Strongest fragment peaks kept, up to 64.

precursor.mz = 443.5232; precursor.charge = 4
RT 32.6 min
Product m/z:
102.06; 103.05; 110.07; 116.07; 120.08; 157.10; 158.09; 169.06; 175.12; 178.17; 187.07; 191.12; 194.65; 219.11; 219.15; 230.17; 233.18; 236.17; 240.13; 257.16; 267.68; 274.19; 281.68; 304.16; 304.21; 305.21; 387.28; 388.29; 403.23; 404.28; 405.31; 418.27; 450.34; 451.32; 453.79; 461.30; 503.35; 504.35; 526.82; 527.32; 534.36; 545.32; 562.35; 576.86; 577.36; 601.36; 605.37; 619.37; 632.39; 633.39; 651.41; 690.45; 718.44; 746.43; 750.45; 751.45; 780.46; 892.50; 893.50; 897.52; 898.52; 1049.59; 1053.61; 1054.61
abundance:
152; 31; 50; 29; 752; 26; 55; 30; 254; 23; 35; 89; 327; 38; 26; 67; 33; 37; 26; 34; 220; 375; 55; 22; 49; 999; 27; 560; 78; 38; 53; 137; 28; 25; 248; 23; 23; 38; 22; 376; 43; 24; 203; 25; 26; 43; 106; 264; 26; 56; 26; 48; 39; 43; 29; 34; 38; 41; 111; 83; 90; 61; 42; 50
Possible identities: {"K[TMTpro]EGVFAK[TMTpro]EVR": "98%"}
PTMs: a TMTpro tag on K1 and a TMTpro tag on K7 | Precursor error: -0.7 ppm | Explained intensity: 68% | Bonds covered: 8 of 9 | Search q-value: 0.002 | From protein: Fatty acid synthase (FASN, P49327) | Taxon: Homo sapiens | Precursor neutral mass: 1770.064 Da
Fragment ions:
mz,ion
102.06,immonium E
120.08,immonium F
157.10,int(GV)
158.09,y1-NH3
169.06,int(EG-H2O)
175.12,y1
187.07,int(EG)
191.12,int(FA-CO)
219.11,int(FA)
257.16,y2-NH3
274.19,y2
281.68,b2^2
304.16,int(GVF)
305.21,intact tag
403.23,y3
405.31,a1
418.27,y4^2
453.79,y5^2
504.35,int(AK[TMTpro])
527.32,y6^2
534.36,a2
545.32,b2-NH3
562.35,b2
576.86,y7^2
577.36,y7^2 isotope
601.36,b3-H2O
605.37,y8^2
619.37,b3
633.39,int(AK[TMTpro]E)
651.41,int(FAK[TMTpro])
690.45,a4
718.44,b4
780.46,int(FAK[TMTpro]E)

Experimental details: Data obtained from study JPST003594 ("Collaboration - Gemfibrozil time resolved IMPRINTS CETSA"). Organism of origin: Homo sapiens. The sample: strain: PC3; fraction: 12. Digestion: trypsin. Instrument: Q Exactive, HCD.